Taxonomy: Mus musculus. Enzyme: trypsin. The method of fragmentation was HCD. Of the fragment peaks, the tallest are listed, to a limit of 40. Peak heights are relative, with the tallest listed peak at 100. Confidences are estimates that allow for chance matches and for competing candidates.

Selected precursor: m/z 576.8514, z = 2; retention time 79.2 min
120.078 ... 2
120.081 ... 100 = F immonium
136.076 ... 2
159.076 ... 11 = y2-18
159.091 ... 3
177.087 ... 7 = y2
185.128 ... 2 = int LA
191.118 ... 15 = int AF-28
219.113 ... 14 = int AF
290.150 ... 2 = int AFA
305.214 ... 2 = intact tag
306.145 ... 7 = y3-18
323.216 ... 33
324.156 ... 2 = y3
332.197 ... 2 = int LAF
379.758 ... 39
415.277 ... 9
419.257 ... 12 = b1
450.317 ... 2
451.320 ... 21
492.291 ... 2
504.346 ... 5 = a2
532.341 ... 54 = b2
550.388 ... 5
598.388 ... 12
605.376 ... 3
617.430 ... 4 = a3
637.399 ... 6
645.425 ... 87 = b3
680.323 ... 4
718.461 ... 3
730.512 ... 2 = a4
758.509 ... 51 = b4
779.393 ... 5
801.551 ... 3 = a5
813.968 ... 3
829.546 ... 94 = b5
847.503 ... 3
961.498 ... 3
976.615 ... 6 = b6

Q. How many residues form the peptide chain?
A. Residue count: 8.

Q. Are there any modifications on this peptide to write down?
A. Yes, report a TMTpro tag on the N-terminus.

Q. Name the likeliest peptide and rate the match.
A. [+304.2071]-NIILAFAS (0.99)